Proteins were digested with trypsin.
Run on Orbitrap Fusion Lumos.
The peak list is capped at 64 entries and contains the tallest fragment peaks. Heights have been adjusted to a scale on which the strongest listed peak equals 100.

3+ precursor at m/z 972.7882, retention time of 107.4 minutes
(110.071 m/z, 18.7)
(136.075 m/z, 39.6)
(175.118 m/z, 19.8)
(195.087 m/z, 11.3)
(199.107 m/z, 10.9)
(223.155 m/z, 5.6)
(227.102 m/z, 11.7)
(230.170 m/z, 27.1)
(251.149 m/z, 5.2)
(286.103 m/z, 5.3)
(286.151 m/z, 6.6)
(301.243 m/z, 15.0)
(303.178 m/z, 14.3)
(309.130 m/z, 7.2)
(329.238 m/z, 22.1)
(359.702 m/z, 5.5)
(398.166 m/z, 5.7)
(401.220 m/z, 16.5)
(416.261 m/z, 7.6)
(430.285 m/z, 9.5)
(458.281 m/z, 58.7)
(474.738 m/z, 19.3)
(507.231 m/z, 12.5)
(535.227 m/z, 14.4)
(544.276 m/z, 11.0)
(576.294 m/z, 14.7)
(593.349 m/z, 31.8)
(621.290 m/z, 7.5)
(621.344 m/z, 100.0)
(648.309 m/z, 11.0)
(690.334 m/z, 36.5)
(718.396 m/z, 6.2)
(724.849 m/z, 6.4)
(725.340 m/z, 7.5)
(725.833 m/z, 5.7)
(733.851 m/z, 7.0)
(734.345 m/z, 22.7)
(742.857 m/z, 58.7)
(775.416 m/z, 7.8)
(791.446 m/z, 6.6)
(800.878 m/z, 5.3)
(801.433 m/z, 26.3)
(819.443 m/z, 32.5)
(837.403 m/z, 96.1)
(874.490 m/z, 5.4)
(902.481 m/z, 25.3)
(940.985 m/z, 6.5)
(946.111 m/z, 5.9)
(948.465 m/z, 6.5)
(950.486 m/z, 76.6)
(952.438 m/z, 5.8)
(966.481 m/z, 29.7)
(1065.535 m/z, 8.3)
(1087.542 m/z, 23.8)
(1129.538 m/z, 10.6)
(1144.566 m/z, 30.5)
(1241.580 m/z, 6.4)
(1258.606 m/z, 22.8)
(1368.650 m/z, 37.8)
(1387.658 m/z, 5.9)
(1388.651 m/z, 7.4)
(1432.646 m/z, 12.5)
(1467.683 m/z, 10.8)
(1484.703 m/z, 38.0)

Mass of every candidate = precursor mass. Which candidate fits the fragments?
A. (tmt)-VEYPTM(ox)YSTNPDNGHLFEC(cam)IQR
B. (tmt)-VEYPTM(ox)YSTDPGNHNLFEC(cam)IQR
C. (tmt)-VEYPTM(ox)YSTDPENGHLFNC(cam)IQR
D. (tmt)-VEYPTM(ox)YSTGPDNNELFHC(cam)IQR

Final answer: C, (tmt)-VEYPTM(ox)YSTDPENGHLFNC(cam)IQR.

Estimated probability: 0.99
Fragment annotation: 110.07 is imm H, 136.08 is imm Y, 175.12 is y1, 195.09 is int GH, 199.11 is int PT, 223.16 is int HL-CO, 227.10 is int PE, 230.17 is whole tag, 251.15 is int HL, 286.15 is y2-NH3, 301.24 is a1, 303.18 is y2, 309.13 is int NGH, 329.24 is b1, 398.17 is int PENG, 416.26 is y3, 430.29 is a2, 458.28 is b2, 535.23 is int PENGH, 544.28 is y8++, 576.29 is y4, 593.35 is a3, 621.29 is y10-NH3++, 621.34 is b3, 648.31 is int PENGHL, 690.33 is y5, 718.40 is b4, 733.85 is y12-H2O++, 734.35 is y12-NH3++, 742.86 is y12++, 791.45 is a5, 801.43 is b5-H2O, 819.44 is b5, 837.40 is y6, 902.48 is b6-CH4SO, 948.47 is b6-H2O, 950.49 is y7, 966.48 is b6, 1087.54 is y8, 1129.54 is b7, 1144.57 is y9, 1241.58 is y10-NH3, 1258.61 is y10, 1368.65 is b10-CH4SO, 1387.66 is y11, 1388.65 is y11 M+1, 1432.65 is b10, 1467.68 is y12-NH3, 1484.70 is y12